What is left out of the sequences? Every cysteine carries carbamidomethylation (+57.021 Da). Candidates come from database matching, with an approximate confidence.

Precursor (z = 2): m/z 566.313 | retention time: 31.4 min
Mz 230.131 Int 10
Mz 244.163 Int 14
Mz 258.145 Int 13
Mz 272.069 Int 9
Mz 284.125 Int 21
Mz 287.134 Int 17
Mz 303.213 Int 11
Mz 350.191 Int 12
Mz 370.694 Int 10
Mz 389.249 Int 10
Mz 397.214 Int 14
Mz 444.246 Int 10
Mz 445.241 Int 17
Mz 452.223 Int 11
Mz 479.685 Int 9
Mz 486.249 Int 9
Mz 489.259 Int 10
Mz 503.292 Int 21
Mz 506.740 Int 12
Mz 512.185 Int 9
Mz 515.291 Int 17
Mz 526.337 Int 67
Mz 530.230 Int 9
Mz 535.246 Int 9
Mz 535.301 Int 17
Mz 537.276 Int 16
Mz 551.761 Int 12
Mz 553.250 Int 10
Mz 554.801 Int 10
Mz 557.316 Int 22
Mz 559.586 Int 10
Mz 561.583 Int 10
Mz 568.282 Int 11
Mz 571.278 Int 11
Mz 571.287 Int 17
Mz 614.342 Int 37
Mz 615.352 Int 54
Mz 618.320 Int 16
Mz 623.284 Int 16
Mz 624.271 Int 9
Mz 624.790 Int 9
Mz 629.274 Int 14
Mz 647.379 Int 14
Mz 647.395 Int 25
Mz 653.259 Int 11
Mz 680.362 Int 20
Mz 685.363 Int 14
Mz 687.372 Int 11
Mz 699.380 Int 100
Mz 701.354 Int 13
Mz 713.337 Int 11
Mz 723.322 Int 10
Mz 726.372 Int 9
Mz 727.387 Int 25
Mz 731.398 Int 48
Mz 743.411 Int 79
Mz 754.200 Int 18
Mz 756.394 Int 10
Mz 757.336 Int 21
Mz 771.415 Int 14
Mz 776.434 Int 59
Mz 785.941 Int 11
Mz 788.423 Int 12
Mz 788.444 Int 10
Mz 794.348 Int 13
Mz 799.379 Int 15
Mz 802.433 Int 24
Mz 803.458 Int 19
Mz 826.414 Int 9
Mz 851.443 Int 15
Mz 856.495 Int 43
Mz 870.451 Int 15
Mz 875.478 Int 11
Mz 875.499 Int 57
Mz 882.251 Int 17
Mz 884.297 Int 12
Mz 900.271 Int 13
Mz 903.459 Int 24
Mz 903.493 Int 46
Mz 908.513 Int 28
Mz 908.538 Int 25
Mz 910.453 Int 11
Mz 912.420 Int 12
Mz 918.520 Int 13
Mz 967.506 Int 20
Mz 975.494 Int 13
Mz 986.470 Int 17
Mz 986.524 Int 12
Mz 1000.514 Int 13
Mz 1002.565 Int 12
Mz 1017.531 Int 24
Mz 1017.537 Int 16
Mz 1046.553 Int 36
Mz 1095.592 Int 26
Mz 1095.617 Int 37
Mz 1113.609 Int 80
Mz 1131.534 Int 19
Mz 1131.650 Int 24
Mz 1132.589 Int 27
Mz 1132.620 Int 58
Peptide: QFIQGISNPK
Chance of being right: 90%
Modified residues: none | Molecular formula: C51H82N14O15 | Backbone bonds with an ion: 5 of 9 | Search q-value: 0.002 | Measured neutral mass: 1130.611 Da | Stretches of unproven order: Q1-F2, G5-I6, S7-N8, P9-K10
Matched peaks: y2 (244.16), y4 (445.24), prec-H2O^2 (557.32), y6 (615.35), b6 (687.37), y7-NH3 (726.37), y7 (743.41), b7-H2O (756.39), y8 (856.50), b8-H2O (870.45), b9-H2O (967.51), y9-NH3 (986.52)
Probably co-isolated: INTALDNTLR, charge 2, m/z 565.81; its peaks: y3 (389.25), y4 (503.29), y5 (618.32), y8 (903.49), y9 (1017.54)

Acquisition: The sample derives from Chryseobacterium nematophagum. Conditions of this sample: material: culture supernatant (secreted proteins); time: overnight culture; extract: TCA precipitation. Protease for the digest: trypsin. MS instrument: timsTOF HT.